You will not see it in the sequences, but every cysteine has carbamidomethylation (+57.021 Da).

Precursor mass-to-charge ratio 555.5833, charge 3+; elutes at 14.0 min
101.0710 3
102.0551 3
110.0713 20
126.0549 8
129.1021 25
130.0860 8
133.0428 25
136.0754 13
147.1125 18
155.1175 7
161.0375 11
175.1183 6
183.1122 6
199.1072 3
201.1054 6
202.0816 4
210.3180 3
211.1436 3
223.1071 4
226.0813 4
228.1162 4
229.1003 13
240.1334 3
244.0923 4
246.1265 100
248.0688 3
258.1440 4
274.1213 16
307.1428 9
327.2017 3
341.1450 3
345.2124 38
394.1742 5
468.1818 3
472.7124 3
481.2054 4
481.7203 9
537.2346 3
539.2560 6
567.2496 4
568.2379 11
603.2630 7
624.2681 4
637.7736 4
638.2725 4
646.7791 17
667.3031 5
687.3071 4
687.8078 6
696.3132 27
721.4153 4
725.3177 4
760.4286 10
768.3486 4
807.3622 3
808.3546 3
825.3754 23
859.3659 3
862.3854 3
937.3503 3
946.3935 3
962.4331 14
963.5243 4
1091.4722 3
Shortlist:
1. CIVSNEHGTVSSSCK 99%
Modifications: only the fixed ones
Chemical formula: C65H109N21O26S2
Error: -0.8 ppm
Matched intensity: 68%
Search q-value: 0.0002
From protein: Titin-like isoform X3 (LOC116288075, A0A6P8HDK5)
Residues: 8431-8445
Peak labels: 147.1125 (y1) | 307.1428 (y2) | 394.1742 (y3) | 481.2054 (y4) | 568.2379 (y5) | 667.3031 (y6) | 768.3486 (y7) | 825.3754 (y8) | 962.4331 (y9) | 481.7203 (y9^2) | 1091.4722 (y10) | 603.2630 (y11^2) | 646.7791 (y12^2) | 696.3132 (y13^2) | 274.1213 (b2) | 129.1021 (y1-H2O) | 130.0860 (y1-NH3) | 807.3622 (y8-H2O) | 808.3546 (y8-NH3) | 472.7124 (y9-H2O^2) | 537.2346 (y10-H2O^2) | 637.7736 (y12-H2O^2) | 687.3071 (y13-H2O^2) | 133.0428 (a1) | 246.1265 (a2) | 202.0816 (int. SN) | 226.0813 (int. NE-H2O) | 240.1334 (int. GTV-H2O) | 244.0923 (int. NE) | 248.0688 (int. SC) | 258.1440 (int. GTV) | 468.1818 (int. SNEH) | 102.0551 (E immonium) | 110.0713 (H immonium) | 638.2725 (y12-H2O^2 isotope)

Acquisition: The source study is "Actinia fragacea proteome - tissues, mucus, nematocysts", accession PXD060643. This sample is of Actinia fragacea origin. Recorded for this sample: extract: SDT buffer protein extract, trypsin digest. Digestion protease: trypsin. Run on Q Exactive HF.